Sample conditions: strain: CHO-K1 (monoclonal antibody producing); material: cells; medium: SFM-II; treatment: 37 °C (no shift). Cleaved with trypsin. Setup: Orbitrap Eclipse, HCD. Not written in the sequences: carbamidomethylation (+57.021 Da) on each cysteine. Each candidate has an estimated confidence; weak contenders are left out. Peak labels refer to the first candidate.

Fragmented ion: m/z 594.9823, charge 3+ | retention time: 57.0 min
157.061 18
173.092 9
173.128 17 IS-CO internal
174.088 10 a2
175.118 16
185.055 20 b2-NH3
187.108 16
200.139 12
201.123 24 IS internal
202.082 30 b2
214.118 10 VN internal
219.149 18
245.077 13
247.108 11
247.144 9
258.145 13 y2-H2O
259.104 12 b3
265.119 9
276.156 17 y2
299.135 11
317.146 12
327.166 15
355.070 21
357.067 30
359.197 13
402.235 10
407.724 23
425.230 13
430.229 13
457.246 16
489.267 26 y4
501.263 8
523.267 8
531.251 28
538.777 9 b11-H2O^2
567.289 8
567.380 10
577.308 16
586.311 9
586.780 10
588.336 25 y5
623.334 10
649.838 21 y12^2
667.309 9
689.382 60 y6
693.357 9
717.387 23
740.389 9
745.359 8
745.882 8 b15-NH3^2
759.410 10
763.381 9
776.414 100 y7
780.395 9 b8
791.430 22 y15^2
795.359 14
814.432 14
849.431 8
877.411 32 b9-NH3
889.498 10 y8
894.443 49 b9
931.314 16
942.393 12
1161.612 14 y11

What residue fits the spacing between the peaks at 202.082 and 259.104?
For a gap of 57.022, the match is glycine (G), with residue mass 57.021.

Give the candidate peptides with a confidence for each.
SNGLIHSANISTVNVEK
Assignment confidence: 99%